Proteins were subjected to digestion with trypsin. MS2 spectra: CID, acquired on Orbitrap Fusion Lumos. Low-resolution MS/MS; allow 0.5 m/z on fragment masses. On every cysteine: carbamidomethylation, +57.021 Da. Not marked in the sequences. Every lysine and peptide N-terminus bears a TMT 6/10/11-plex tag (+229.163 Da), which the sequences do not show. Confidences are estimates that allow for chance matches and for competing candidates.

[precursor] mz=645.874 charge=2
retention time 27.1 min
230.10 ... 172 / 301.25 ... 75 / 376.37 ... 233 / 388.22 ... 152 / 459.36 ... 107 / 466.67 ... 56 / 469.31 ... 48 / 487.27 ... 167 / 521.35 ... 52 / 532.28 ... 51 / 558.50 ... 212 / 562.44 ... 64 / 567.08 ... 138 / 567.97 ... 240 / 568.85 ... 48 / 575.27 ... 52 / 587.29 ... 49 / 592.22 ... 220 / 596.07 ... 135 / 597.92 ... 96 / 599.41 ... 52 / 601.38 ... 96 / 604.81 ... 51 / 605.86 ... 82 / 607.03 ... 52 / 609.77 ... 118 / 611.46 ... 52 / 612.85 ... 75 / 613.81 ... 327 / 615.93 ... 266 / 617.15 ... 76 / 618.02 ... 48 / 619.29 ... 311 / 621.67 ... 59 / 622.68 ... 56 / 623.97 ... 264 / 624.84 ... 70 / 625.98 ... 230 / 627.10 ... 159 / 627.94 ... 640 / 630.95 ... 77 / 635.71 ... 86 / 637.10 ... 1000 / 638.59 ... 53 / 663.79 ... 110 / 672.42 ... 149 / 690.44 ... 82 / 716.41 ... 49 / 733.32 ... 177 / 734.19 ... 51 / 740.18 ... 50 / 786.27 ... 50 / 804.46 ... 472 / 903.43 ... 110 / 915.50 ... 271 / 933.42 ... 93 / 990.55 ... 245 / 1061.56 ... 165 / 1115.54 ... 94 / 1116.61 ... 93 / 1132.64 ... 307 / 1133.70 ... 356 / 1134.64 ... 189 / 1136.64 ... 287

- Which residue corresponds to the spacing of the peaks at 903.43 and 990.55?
  Difference 87.12, in line with serine (S) (residue mass 87.03).

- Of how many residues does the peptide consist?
  9 residues in total.

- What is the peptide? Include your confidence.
  ASVANGGEK [0.99]

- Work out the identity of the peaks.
  637.10 (p-H2O++), 804.46 (y(6)+), 619.29 (y(4)+), 915.50 (b(8)+), 990.55 (y(8)+), 376.37 (y(1)+), 558.50 (b(4)+), 733.32 (y(5)+), 487.27 (b(3)+), 388.22 (b(2)+), 672.42 (b(5)+), 903.43 (y(7)+), 459.36 (a(3)+), 601.38 (y(4)-H2O+), 301.25 (b(1)+), 562.44 (y(3)+), 734.19 (y(5)+ 13C), 716.41 (y(5)-NH3+), 469.31 (b(3)-H2O+)

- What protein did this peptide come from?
  UPF0488 protein C8orf33 (C8orf33, Q9H7E9), residues 81 to 89.